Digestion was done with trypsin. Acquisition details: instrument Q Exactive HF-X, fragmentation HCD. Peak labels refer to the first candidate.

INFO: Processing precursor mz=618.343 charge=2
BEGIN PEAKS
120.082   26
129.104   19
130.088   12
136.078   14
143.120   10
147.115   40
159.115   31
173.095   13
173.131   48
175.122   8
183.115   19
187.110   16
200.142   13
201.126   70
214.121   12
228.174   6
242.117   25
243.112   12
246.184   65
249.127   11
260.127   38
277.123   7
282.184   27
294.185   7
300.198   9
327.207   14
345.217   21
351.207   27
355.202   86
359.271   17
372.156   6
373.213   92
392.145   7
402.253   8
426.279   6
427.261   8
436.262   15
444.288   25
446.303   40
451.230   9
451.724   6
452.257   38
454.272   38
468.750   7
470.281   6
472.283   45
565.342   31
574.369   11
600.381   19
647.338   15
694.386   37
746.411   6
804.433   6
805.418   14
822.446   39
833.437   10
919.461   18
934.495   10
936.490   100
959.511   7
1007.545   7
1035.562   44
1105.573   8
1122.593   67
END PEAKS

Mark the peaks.
120.082: immonium F; 129.104: y1-H2O; 130.088: y1-NH3; 147.115: y1; 159.115: internal-SV-CO; 173.131: a2; 183.115: b2-H2O; 187.110: internal-SV; 201.126: b2; 214.121: internal-VN; 243.112: internal-NQ; 282.184: b3-H2O; 294.185: y2; 300.198: b3; 351.207: y3; 372.156: internal-NQE; 452.257: y4; 468.750: y8++; 565.342: y5; 694.386: y6; 804.433: y7-H2O; 805.418: y7-NH3; 822.446: y7; 919.461: y8-NH3; 936.490: y8; 1035.562: y9; 1105.573: y10-NH3; 1122.593: y10

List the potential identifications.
{"ISVNQELTGFK": "very high, 99%"}